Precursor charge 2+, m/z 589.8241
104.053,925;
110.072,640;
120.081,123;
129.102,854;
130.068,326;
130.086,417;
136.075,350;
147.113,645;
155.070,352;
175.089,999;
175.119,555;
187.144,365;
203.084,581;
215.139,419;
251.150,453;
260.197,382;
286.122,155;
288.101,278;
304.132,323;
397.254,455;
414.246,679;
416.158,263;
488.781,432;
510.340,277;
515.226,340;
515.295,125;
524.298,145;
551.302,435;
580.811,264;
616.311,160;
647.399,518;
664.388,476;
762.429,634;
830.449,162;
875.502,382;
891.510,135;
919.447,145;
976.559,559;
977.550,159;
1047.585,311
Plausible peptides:
* MATLDHLHLK [confident, 99%]
PTMs: none
Chemical formula: C52H87N15O14S
Share of listed intensity explained: 70%
Bond coverage: 9 of 9
Species: Homo sapiens
Observed mass: 1177.634 Da
Stretches of unproven order: none
Peak labels: 104.05 -> immonium M, 110.07 -> immonium H, 129.10 -> y1-H2O, 130.09 -> y1-NH3, 147.11 -> y1, 175.09 -> a2, 187.14 -> int(TL-CO), 203.08 -> b2, 215.14 -> int(TL), 251.15 -> int(HL), 260.20 -> y2, 286.12 -> b3-H2O, 304.13 -> b3, 397.25 -> y3, 488.78 -> y8++, 510.34 -> y4, 515.30 -> y9-H2O++, 524.30 -> y9++, 580.81 -> parent-H2O++, 647.40 -> y5, 762.43 -> y6, 875.50 -> y7, 919.45 -> b8, 976.56 -> y8, 1047.59 -> y9

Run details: The sample material stems from Homo sapiens. Sample conditions: material: ejaculated spermatozoa. Protease: trypsin. How were the ions fragmented? By HCD.